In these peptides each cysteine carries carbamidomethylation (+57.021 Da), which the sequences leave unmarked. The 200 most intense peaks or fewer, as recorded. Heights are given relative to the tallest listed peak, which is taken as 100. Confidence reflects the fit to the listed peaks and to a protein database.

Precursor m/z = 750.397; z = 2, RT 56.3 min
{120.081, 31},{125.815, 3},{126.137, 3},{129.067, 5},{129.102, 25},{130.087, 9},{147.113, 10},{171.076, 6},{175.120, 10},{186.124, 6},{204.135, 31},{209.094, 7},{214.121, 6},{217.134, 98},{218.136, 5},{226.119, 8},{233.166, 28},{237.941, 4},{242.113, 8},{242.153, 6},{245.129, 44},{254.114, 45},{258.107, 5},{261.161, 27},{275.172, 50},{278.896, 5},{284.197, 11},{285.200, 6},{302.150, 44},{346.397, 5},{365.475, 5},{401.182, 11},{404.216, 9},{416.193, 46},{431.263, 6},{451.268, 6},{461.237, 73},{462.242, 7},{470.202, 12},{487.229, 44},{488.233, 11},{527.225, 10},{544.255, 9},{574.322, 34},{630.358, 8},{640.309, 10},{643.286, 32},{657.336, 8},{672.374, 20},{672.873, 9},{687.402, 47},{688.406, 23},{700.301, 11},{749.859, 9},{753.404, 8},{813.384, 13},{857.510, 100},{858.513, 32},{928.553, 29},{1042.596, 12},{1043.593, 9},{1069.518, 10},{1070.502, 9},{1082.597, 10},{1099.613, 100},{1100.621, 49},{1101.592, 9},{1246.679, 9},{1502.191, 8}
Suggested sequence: [Acetyl]-NPFGNAGLLLGEAGK
Reliability: 0.99
PTMs: acetylation on the N-terminus
Molecular formula: C67H106N18O21
Calculated mass: 1498.7780 Da
Matched intensity: 83%
Bond coverage: 14 of 14
Ion assignments:
ion	m/z
y12+	1099.61
y9+	857.51
int PF-CO	217.13
y5+	461.24
y3+	275.17
y12+ iso1	1100.62
y7+	687.40
int PFGN	416.19
b2+	254.11
int PFG	302.15
int PFGNA	487.23
int PF	245.13
y6+	574.32
y9+ iso1	858.51
b6+	643.29
immonium F	120.08
y2+	204.14
y10+	928.55
y1-H2O+	129.10
y7+ iso1	688.41
y14++	672.37
b8+	813.38
y11+	1042.60
b7+	700.30
int GLL	284.20
b3+	401.18
int PFGNA iso1	488.23
y12-NH3+	1082.60
y1+	147.11
y1-NH3+	130.09
y4+	404.22
y13+	1246.68
y14++ iso1	672.87
y11+ iso1	1043.59
int PFGNAG	544.26
a2+	226.12
y5+ iso1	462.24
y2-H2O+	186.12
int AGL	242.15
int GEA	258.11
int PF-CO iso1	218.14
a1+	129.07

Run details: organism=Homo sapiens. The digest was prepared with trypsin. Fragmentation: HCD.